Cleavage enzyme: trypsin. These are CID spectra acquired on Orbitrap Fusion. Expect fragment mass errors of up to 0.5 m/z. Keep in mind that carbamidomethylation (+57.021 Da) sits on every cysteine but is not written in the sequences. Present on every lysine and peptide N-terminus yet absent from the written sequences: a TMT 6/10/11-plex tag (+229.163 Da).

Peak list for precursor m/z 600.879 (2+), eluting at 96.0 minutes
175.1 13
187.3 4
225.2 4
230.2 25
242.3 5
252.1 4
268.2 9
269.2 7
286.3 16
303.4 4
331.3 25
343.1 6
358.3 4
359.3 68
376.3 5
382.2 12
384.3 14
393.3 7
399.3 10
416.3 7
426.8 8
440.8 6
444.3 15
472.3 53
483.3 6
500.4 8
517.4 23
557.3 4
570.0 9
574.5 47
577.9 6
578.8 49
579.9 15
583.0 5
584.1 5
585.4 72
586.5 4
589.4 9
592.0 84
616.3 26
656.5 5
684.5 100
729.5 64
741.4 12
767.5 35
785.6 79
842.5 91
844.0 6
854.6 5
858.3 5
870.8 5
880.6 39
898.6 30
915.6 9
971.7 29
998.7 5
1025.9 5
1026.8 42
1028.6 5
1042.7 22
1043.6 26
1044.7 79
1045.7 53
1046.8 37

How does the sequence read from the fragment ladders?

The precursor at m/z 600.879 with charge 2+ has a neutral mass of 1199.743 Da.

In the y series, reading runs from the C-terminus and begins at water plus a proton (19.018):
y1 175.1: +156.1 = R
y2 303.4: +128.3 = Q
y3 416.3: +112.9 = L/I
y4 517.4: +101.1 = T
y5 616.3: +98.9 = V
y6 729.5: +113.2 = L/I
y7 842.5: +113.0 = L/I
Going from the last y ion to the whole peptide (MH+): 358.3 = E with the terminal +229.16

b ions: N-terminus first, starting mass one proton (1.007):
b1 359.3: +358.3 = E with the terminal +229.16
b2 472.3: +113.0 = L/I
b3 585.4: +113.1 = L/I
b4 684.5: +99.1 = V
b5 785.6: +101.1 = T
b6 898.6: +113.0 = L/I
b7 1026.8: +128.2 = Q
The whole peptide (MH+ - H2O) lies 155.9 above the last b ion, matching R

The peptide that matches is EILVTLQR, with a calculated mass of 1199.744 Da. The masses do not tell L from I, so that choice is not read from the ladders.

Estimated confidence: confident
Fragment assignments: y1+ +R = 175.1; y2+ +Q = 303.4; y3+ +L = 416.3; y4+ +T = 517.4; y5+ +V = 616.3; y6+ +L = 729.5; y7+ +I = 842.5; b1+ +E = 359.3; b2+ +I = 472.3; b3+ +L = 585.4; b4+ +V = 684.5; b5+ +T = 785.6; b6+ +L = 898.6; b7+ +Q = 1026.8; y2-NH3+ = 286.3; y3-NH3+ = 399.3; y4-NH3+ = 500.4; b5-H2O+ = 767.5; b6-H2O+ = 880.6; a1+ = 331.3; a2+ = 444.3; a3+ = 557.3; a4+ = 656.5; a7+ = 998.7; p-H2O++ = 592.0; b3+ M+1 = 586.5